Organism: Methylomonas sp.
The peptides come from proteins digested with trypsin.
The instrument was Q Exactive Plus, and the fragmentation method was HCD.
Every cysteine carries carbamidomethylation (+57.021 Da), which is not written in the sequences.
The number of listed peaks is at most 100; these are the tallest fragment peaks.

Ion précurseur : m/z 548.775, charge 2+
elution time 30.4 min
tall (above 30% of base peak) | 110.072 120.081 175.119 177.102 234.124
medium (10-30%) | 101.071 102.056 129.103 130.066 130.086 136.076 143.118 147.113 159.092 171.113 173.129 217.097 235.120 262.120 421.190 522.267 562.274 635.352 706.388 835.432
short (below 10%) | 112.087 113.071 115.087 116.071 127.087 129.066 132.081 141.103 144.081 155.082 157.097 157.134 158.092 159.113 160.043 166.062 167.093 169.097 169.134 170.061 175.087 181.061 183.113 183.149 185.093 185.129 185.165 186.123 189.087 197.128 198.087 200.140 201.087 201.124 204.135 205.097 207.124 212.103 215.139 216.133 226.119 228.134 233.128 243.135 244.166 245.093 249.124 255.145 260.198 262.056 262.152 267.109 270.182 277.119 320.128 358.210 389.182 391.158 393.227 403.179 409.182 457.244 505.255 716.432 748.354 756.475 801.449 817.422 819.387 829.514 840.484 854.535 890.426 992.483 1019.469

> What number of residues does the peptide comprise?
The peptide is 9 residues long.

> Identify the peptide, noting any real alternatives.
{"NFEALEFAR": "almost certain"}

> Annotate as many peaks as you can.
175.12 = y1, 393.23 = y3, 522.27 = y4, 635.35 = y5, 706.39 = y6, 835.43 = y7, 262.12 = b2, 391.16 = b3, 158.09 = y1-17, 817.42 = y7-18, 245.09 = b2-17, 234.12 = a2, 102.06 = E immonium, 112.09 = R-17 immonium, 120.08 = F immonium

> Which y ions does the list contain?
y1, y3, y4, y5, y6 and y7.